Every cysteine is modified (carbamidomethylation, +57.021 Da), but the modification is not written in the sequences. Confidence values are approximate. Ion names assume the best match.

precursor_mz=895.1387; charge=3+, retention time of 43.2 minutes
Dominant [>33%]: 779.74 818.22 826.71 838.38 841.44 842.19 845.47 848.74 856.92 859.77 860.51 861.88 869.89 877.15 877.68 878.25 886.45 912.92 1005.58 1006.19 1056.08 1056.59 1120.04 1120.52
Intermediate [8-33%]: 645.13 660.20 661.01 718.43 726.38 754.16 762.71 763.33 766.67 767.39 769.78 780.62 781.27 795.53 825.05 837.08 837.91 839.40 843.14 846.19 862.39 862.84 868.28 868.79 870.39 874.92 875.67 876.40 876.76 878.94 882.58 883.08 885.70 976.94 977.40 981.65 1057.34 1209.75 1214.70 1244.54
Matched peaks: 1209.75 y12; 912.92 y18^2; 976.94 y20^2 +GA; 1005.58 y21^2 +G; 1056.08 y22^2 +T; 1120.04 y23^2 +Q; 1244.54 y25^2 +TF; 862.39 y26^3 +P
Shortlist:
* VPTFQTGGAPSSSEQPKPVVVTTSGPK | 90%
PTMs: none | Elemental formula: C118H191N31O40 | Monoisotopic mass: 2682.3865 Da | Precursor mass error: +2.9 ppm | Intensity explained: 20% | Cleavages seen: 8 of 26 | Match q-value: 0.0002 | Source protein: Zinc finger CCCH domain-containing protein 41 (At3g27700, Q9LVX1) | Species: Arabidopsis thaliana | Neutral mass: 2682.394 Da | Residues whose order the peaks leave open: T3-F4, G8-A9, P10-Q15, P16-K27

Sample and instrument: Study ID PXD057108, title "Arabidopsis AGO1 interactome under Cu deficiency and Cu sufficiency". Biological source: Arabidopsis thaliana. Conditions of this sample: strain: Col-0; material: seedlings; time: 12 days growth; extract: Strep-Tactin affinity purification of TST-AGO1 complexes. Digestion protease: trypsin. Acquisition: CID on Orbitrap Fusion. MS2 resolution: low (0.5 m/z tolerance).